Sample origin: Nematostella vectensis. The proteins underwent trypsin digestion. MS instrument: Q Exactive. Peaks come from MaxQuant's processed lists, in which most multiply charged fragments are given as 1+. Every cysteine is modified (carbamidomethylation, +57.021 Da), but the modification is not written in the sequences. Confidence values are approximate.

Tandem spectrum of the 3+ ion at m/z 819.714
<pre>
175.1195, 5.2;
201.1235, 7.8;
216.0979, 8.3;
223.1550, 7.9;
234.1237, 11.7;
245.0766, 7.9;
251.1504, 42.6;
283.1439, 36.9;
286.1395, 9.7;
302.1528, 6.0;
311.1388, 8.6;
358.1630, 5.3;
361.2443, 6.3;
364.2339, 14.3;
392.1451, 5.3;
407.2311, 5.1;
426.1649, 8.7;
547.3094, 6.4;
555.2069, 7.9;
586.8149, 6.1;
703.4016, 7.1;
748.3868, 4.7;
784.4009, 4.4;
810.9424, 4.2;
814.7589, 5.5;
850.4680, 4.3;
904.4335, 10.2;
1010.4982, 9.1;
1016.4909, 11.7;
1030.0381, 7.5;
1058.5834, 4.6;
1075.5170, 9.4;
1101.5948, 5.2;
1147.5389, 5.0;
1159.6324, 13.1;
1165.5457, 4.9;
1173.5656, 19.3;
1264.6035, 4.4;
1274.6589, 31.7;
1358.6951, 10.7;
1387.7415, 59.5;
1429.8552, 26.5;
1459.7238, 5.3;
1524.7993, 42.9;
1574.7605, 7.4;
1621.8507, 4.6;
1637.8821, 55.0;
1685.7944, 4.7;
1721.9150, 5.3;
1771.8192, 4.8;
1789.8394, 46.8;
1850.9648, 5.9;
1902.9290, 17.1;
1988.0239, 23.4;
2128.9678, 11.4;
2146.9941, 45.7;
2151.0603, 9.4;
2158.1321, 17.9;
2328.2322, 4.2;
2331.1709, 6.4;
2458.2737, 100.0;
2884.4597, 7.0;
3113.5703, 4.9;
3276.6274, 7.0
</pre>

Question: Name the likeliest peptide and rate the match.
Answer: YFDEISQDTGKYCFGVADTLK [very high]

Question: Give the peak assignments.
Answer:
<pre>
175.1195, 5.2 unknown;
201.1235, 7.8 unknown;
216.0979, 8.3 unknown;
223.1550, 7.9 unknown;
234.1237, 11.7 unknown;
245.0766, 7.9 unknown;
251.1504, 42.6 unknown;
283.1439, 36.9 a2;
286.1395, 9.7 int VAD;
302.1528, 6.0 unknown;
311.1388, 8.6 b2;
358.1630, 5.3 int DEI;
361.2443, 6.3 y3;
364.2339, 14.3 unknown;
392.1451, 5.3 int FDE;
407.2311, 5.1 unknown;
426.1649, 8.7 b3;
547.3094, 6.4 y5;
555.2069, 7.9 b4;
586.8149, 6.1 unknown;
703.4016, 7.1 y7;
748.3868, 4.7 unknown;
784.4009, 4.4 unknown;
810.9424, 4.2 unknown;
814.7589, 5.5 unknown;
850.4680, 4.3 y8;
904.4335, 10.2 unknown;
1010.4982, 9.1 y9;
1016.4909, 11.7 y18^2+;
1030.0381, 7.5 unknown;
1058.5834, 4.6 unknown;
1075.5170, 9.4 unknown;
1101.5948, 5.2 unknown;
1147.5389, 5.0 y20^2+;
1159.6324, 13.1 unknown;
1165.5457, 4.9 unknown;
1173.5656, 19.3 y10;
1264.6035, 4.4 unknown;
1274.6589, 31.7 unknown;
1358.6951, 10.7 y12;
1387.7415, 59.5 unknown;
1429.8552, 26.5 unknown;
1459.7238, 5.3 y13;
1524.7993, 42.9 unknown;
1574.7605, 7.4 y14;
1621.8507, 4.6 unknown;
1637.8821, 55.0 unknown;
1685.7944, 4.7 y15-NH3;
1721.9150, 5.3 unknown;
1771.8192, 4.8 y16-H2O;
1789.8394, 46.8 y16;
1850.9648, 5.9 unknown;
1902.9290, 17.1 y17;
1988.0239, 23.4 unknown;
2128.9678, 11.4 y19-H2O;
2146.9941, 45.7 y19;
2151.0603, 9.4 unknown;
2158.1321, 17.9 unknown;
2328.2322, 4.2 unknown;
2331.1709, 6.4 unknown;
2458.2737, 100.0 unknown;
2884.4597, 7.0 unknown;
3113.5703, 4.9 unknown;
3276.6274, 7.0 unknown
</pre>

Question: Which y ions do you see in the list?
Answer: y3, y5, y7, y8, y9, y10, y12, y13, y14, y16, y17, y18, y19 and y20.

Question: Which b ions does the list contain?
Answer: b2, b3 and b4.